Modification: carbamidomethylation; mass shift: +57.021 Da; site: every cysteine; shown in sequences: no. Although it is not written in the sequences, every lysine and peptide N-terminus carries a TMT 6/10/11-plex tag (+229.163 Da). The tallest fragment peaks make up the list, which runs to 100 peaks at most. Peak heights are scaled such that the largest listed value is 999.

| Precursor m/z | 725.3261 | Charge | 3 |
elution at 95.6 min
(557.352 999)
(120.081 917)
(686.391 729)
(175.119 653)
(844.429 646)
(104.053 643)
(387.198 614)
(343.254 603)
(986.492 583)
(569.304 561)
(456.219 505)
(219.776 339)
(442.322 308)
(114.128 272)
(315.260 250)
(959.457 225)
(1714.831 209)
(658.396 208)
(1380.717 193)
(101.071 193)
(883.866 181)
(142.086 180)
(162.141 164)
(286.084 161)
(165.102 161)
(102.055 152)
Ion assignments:
mz,ion
175.119,y1
387.198,y3
343.254,b1
442.322,b2
557.352,b3
686.391,b4
986.492,b7
456.219,y4-H3PO4
569.304,y5-H3PO4
844.429,y7-H3PO4
959.457,y8-H3PO4
315.260,a1
658.396,a4
101.071,immonium Q
102.055,immonium E
104.053,immonium M
120.081,immonium F
Sequence: IVDEQGDMDFQIS[Phospho]PDR
Reliability: 99%
Modifications: phosphorylation on S13; Formula: C86[13C]4H142N22[15N]O35PS; Precursor error: -1.7 ppm; Explained intensity: 83%; Bond coverage: 7 of 15; Observed mass: 2172.956 Da; Stretches of unproven order: Q5-D7, M8-S13, P14-D15

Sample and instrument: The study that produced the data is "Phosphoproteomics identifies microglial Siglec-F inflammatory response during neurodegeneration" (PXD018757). Sample from Mus musculus. enzyme=trypsin. Fragmented by HCD.